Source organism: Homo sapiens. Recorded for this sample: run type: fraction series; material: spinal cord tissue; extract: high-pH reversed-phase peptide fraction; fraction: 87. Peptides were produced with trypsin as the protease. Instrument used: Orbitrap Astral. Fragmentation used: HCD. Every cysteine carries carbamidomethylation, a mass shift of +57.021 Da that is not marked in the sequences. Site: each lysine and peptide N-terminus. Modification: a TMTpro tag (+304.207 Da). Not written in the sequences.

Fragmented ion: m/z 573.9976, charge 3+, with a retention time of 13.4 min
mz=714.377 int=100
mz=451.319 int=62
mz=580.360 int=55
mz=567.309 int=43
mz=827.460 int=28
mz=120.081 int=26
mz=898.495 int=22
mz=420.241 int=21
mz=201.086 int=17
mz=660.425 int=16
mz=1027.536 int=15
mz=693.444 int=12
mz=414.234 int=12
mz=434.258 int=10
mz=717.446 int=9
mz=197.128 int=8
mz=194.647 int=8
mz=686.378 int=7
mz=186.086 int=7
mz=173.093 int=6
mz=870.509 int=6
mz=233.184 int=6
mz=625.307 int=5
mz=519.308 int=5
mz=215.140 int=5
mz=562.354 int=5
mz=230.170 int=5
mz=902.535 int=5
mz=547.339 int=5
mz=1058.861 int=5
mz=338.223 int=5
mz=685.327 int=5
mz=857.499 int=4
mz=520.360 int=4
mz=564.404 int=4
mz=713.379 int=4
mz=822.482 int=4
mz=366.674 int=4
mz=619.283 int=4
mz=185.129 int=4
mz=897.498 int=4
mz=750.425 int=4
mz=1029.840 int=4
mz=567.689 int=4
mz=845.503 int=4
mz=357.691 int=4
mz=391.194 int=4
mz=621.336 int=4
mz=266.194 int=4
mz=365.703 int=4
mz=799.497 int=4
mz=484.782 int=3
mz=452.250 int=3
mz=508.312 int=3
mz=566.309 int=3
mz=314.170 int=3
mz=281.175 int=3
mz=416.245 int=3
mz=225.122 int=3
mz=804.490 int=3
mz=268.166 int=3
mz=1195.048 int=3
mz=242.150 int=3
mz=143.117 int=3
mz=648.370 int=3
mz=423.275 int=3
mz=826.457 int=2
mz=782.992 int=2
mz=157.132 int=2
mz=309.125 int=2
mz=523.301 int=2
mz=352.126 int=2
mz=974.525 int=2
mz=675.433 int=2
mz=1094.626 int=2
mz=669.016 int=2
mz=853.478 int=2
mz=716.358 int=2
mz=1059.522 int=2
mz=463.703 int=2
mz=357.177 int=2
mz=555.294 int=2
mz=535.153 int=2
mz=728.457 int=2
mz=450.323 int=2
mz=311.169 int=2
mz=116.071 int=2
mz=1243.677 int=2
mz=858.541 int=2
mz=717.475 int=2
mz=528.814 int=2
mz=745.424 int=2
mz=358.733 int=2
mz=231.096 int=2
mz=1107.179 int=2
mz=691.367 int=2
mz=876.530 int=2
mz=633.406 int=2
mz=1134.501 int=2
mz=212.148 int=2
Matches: {"DFFLAELEK": "99%"}
PTMs: only the fixed ones | Theoretical neutral mass: 1718.9740 Da | Precursor mass error: -1.8 ppm | Share of listed intensity explained: 60% | Source protein: Kalirin (KALRN, O60229) | Position in protein: 1988-1996 | Observed mass: 1718.971 Da
Identified fragments:
120.081,immonium F
157.132,LA-CO internal
173.093,AE-CO internal
185.129,LA internal
201.086,AE internal
314.170,LAE internal
338.223,y3-H2O²⁺
420.241,b1
451.319,y1
562.354,y2-H2O
567.309,b2
580.360,y2
675.433,y3-H2O
686.378,a3
693.444,y3
714.377,b3
822.482,y4
827.460,b4
898.495,b5
1027.536,b6